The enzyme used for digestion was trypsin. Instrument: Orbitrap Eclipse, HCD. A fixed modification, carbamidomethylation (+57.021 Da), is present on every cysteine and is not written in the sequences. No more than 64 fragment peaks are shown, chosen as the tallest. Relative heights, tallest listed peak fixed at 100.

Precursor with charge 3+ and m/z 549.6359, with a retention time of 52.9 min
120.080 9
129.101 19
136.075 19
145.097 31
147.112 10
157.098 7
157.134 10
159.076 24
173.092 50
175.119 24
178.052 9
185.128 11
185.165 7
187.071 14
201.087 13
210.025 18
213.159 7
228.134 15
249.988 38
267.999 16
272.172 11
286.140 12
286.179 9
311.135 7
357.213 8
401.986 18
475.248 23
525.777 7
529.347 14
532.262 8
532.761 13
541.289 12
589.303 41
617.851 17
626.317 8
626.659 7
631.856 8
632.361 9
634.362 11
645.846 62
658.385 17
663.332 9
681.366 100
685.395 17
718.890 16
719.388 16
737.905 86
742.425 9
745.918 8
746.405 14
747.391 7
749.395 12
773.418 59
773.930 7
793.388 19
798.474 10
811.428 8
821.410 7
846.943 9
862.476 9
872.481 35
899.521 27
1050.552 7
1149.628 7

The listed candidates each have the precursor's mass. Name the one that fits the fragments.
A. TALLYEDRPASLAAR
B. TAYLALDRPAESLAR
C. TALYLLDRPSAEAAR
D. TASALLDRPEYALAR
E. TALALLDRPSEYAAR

Choice E (TALALLDRPSEYAAR).

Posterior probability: 99%
Peak annotations: 136.075: immonium Y, 145.097: a2, 157.134: int AL-CO, 173.092: b2, 175.119: y1, 185.128: int AL, 286.179: b3, 357.213: b4, 475.248: y8 2+, 532.761: y9 2+, 589.303: y10 2+, 645.846: y11 2+, 681.366: y12 2+, 737.905: y13 2+, 773.418: y14 2+, 793.388: y7, 1149.628: b11-H2O